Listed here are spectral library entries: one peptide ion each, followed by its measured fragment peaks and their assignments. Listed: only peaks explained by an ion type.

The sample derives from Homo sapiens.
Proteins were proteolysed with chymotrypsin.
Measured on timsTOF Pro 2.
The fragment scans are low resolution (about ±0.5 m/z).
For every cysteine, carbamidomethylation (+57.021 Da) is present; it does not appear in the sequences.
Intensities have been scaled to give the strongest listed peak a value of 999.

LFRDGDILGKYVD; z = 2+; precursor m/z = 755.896
378.2 59 y(3)-18
396.2 121 y(3)
524.3 121 y(4)
558.3 162 b(10)^2+
581.3 187 y(5)
625.9 107 y(11)^2+
639.9 999 b(11)^2+
687.3 61 b(6)-17
689.4 491 b(12)^2+
704.4 407 b(6)
705.4 78 b(6) isotope
746.9 233 precursor-18^2+
817.4 194 b(7)
818.4 57 b(7) isotope
902.5 74 a(8)
930.5 452 b(8)
931.5 80 b(8) isotope
987.5 166 b(9)
1115.6 160 b(10)
1116.6 125 b(10) isotope
Posterior probability: 99%

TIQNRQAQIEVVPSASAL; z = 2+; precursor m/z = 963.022
325.2 36 b(3)-18
361.2 21 y(4)
545.3 999 y(6)
546.3 259 y(6) isotope
591.8 50 b(10)^2+
613.4 18 b(5)
641.4 167 b(11)^2+
644.4 286 y(7)
690.9 108 b(12)^2+
812.4 31 b(7)
872.5 53 y(9)
873.4 18 y(9) isotope
954.0 43 precursor-18^2+
1053.6 19 b(9)
1182.6 28 b(10)
1281.7 107 b(11)
1282.7 44 b(11) isotope
1380.7 109 b(12)
1381.7 113 b(12) isotope
Posterior probability: 99%